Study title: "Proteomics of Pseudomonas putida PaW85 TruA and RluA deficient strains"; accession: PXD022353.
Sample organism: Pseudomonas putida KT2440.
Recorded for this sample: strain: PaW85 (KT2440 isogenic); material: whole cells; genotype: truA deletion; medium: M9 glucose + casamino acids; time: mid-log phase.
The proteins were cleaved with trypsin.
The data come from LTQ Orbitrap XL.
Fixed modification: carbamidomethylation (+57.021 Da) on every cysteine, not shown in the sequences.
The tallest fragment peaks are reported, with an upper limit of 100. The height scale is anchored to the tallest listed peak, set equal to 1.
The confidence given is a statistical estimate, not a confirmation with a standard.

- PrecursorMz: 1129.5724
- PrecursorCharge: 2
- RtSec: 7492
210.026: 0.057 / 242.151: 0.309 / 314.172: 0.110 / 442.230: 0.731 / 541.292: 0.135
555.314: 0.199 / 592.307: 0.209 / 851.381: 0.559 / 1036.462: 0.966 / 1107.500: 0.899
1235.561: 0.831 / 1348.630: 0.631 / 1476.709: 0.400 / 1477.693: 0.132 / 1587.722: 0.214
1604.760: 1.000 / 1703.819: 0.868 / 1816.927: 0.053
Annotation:
1604.760	y15
1036.462	y10
1107.500	y11
1703.819	y16
1235.561	y12
442.230	b4
1348.630	y13
851.381	y8
1476.709	y14
242.151	b2
1587.722	y15-NH3
592.307	y5
555.314	b5
314.172	internal-EAI
1816.927	y17
Potential peptides:
#1 LQEAIVQQLQAGQGSDTSQTR (99%)
Mods: none | Chemical formula: C92H156N30O36 | Mass error: +0.2 ppm | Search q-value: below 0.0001 | Source protein: Bifunctional uridylyltransferase/uridylyl-removing enzyme (glnD, Q88MI2) | Residues: 877-897 | Taxon: Pseudomonas putida | Precursor neutral mass: 2257.130 Da | Order not shown by the fragments: L1-Q2, E3-A4, G12-Q13, G14-D16, T17-R21